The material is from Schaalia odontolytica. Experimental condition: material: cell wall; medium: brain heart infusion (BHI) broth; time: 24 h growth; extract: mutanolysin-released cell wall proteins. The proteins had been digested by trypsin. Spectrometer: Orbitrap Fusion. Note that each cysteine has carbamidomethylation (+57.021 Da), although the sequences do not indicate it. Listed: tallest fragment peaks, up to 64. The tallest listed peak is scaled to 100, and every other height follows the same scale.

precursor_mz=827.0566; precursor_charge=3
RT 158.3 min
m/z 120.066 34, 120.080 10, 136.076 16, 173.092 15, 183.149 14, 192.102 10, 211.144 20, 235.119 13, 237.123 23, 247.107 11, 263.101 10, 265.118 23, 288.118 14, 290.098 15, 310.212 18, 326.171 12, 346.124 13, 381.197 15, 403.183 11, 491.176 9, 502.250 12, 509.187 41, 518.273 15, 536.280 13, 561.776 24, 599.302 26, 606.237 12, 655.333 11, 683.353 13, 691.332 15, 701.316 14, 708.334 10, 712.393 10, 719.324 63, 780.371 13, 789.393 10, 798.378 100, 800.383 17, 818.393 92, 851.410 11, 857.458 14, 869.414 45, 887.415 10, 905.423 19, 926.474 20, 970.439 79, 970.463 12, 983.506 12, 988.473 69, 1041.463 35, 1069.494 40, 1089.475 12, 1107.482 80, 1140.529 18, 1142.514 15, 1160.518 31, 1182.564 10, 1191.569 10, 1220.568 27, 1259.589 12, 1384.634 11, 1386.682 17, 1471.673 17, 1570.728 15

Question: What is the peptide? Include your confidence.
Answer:
#1 YTEDPIVSSDIVGDPHTSIFDAT (prob. 0.99)

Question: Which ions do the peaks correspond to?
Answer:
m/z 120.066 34 y1, 120.080 10 imm. F, 136.076 16 imm. Y, 173.092 15 y2-H2O, 183.149 14 internal-PI-CO, 192.102 10 unassigned, 211.144 20 internal-PI, 235.119 13 internal-PH, 237.123 23 a2, 247.107 11 b2-H2O, 263.101 10 internal-FD, 265.118 23 b2, 288.118 14 y3-H2O, 290.098 15 internal-SSD, 310.212 18 internal-PIV, 326.171 12 internal-DPI, 346.124 13 internal-TED, 381.197 15 unassigned, 403.183 11 internal-SSDI, 491.176 9 b4-H2O, 502.250 12 unassigned, 509.187 41 b4, 518.273 15 unassigned, 536.280 13 internal-PHTSI, 561.776 24 unassigned, 599.302 26 internal-PIVSSD, 606.237 12 b5, 655.333 11 unassigned, 683.353 13 internal-PHTSIF, 691.332 15 a6, 701.316 14 b6-H2O, 708.334 10 unassigned, 712.393 10 unassigned, 719.324 63 b6, 780.371 13 unassigned, 789.393 10 unassigned, 798.378 100 unassigned, 800.383 17 b7-H2O, 818.393 92 b7, 851.410 11 unassigned, 857.458 14 unassigned, 869.414 45 unassigned, 887.415 10 b8-H2O, 905.423 19 b8, 926.474 20 unassigned, 970.439 79 unassigned, 970.463 12 y9-H2O, 983.506 12 unassigned, 988.473 69 y9, 1041.463 35 unassigned, 1069.494 40 unassigned, 1089.475 12 b10-H2O, 1107.482 80 b10, 1140.529 18 unassigned, 1142.514 15 y11-H2O, 1160.518 31 y11, 1182.564 10 unassigned, 1191.569 10 unassigned, 1220.568 27 b11, 1259.589 12 y12, 1384.634 11 unassigned, 1386.682 17 unassigned, 1471.673 17 unassigned, 1570.728 15 b15-H2O

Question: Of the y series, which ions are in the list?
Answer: y1, y9, y11 and y12.

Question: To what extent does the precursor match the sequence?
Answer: The calculated value is m/z 827.0552, and the resulting error is +1.7 ppm.